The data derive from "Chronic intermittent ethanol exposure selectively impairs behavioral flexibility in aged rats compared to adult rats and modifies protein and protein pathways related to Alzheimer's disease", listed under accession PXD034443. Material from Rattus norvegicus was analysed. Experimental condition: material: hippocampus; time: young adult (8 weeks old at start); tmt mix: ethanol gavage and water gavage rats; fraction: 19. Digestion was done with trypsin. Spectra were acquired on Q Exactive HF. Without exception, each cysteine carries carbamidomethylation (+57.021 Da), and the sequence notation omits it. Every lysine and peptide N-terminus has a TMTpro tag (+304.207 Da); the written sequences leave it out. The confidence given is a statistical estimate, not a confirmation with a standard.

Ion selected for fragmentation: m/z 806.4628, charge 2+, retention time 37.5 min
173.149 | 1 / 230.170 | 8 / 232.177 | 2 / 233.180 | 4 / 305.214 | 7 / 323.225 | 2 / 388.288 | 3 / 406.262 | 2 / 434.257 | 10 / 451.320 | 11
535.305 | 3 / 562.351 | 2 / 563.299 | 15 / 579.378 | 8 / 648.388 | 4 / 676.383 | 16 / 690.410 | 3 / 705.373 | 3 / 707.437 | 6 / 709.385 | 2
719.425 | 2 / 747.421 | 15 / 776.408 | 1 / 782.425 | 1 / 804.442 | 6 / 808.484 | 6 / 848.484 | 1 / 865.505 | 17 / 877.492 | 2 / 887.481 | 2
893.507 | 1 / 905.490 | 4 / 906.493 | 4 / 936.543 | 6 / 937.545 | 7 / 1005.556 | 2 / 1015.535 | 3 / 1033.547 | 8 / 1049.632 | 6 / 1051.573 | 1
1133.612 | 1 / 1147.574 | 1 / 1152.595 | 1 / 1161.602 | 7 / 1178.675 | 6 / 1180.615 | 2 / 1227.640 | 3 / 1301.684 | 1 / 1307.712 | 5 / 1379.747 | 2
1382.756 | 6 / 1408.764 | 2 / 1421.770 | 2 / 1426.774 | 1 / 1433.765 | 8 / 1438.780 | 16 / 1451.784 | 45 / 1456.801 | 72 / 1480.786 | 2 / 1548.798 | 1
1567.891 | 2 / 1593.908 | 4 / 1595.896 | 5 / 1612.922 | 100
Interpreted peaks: y1+ +K (451.320), y2+ +Q (579.378), y3+ +Q (707.437), y4+ +T (808.484), y5+ +G (865.505), y6+ +A (936.543), y7+ +L (1049.632), y8+ +E (1178.675), b1+ +E (434.257), b2+ +E (563.299), b3+ +L (676.383), b4+ +A (747.421), b5+ +G (804.442), b6+ +T (905.490), b7+ +Q (1033.547), b8+ +Q (1161.602), y2-NH3+ (562.351), y3-NH3+ (690.410), y5-NH3+ (848.484), b6-H2O+ (887.481), b7-H2O+ (1015.535), a1+ (406.262), a2+ (535.305), a3+ (648.388), a4+ (719.425), a6+ (877.492), a7+ (1005.556), a8+ (1133.612), tag ion (305.214), y6+ iso1 (937.545)
Peptide candidates:
1) EELAGTQQK: 99%
PTMs: only the fixed ones; Calculated mass: 1610.9125 Da; Backbone bonds with an ion: 8 of 8; Neutral mass: 1610.911 Da